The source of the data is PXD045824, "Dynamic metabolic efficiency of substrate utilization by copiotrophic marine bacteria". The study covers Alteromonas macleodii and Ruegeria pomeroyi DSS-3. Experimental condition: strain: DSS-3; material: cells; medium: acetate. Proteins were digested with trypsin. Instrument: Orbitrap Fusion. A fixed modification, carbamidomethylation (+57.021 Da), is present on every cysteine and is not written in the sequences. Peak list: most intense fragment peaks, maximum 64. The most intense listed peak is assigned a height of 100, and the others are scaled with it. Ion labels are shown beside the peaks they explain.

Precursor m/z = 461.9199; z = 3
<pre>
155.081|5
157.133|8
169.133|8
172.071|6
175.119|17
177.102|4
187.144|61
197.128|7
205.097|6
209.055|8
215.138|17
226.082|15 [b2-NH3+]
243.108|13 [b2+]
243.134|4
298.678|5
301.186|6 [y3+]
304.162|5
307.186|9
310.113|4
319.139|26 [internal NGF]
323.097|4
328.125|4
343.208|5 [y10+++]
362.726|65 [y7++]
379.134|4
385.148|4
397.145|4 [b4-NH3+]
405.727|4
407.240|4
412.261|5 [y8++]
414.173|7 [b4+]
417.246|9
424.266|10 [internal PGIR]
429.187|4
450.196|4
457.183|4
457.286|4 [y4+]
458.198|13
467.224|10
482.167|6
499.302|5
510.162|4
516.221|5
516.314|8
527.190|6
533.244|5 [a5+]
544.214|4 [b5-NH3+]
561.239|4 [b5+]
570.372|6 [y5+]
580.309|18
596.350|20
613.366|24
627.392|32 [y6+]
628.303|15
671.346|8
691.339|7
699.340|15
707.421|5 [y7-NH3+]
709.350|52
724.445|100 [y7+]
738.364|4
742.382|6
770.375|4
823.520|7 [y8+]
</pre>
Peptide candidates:
- NQNGFVPGIRPGK (0.99)
Mods: none | Calculated mass: 1382.7419 Da | Matched intensity: 42% | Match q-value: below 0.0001 | Species: Ruegeria pomeroyi